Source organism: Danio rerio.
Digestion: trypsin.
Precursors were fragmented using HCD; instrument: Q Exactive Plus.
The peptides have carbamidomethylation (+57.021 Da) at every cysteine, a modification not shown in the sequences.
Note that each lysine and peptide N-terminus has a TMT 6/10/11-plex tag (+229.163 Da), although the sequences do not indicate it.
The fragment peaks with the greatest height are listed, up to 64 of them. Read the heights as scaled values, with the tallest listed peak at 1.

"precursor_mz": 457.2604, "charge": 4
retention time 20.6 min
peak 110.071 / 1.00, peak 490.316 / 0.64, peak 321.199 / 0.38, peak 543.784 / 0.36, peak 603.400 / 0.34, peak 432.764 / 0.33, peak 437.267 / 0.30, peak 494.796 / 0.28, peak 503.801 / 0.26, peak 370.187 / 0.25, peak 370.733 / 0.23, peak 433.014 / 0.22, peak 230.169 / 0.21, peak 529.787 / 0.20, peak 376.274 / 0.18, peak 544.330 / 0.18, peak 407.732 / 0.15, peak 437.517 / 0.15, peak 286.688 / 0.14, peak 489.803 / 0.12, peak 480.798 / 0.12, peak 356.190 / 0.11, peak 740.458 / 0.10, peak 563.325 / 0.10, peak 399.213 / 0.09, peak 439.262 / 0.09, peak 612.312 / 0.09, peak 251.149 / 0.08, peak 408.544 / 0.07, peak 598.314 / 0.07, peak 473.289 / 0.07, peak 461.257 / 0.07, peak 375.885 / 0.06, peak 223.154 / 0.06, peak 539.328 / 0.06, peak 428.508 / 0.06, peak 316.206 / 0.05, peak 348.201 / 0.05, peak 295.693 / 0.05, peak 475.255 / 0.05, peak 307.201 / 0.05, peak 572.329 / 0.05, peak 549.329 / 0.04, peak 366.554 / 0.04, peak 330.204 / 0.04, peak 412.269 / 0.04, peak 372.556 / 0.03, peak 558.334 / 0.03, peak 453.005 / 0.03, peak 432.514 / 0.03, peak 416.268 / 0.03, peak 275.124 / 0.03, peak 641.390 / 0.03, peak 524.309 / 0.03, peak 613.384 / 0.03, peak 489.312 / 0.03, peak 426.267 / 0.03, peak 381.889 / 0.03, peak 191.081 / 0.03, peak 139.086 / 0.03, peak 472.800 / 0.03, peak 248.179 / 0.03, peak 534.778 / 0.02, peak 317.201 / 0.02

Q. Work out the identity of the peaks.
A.
y1 +K: 376.27
y2 +N: 490.32
y3 +L: 603.40
y4 +H: 740.46
y4++: 370.73
y5++ +H: 439.26
y7++ +PL: 544.33
b1 +S: 317.20
b2 +V: 416.27
b3++ +R: 286.69
b4++ +S[Phospho]: 370.19
b6++ +PL: 475.26
b7++ +H: 543.78
b8++ +H: 612.31
b8+++: 408.54
y2-NH3: 473.29
b4-H3PO4: 641.39
b4-H3PO4++: 321.20
b6-H3PO4++: 426.27
b7-H3PO4++: 494.80
b7-H2O++: 534.78
b8-H3PO4++: 563.33
precursor-H3PO4++++: 432.76
precursor-NH3++++: 453.01
internal LH-CO: 223.15
internal LH: 251.15
internal HH: 275.12
internal PLH: 348.20
immonium H: 110.07
tag ion: 230.17
precursor-H3PO4++++ M+1: 433.01

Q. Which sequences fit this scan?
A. SVRS[Phospho]PLHHLNK
Chance of being right: 0.99
Close rivals: none found

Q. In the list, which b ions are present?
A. b1, b2, b3, b4, b6, b7 and b8.

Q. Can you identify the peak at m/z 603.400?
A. m/z 603.400 = y3; the last 3 residues (LNK), charge 1+.

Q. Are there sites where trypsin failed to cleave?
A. It contains 1, located after R3.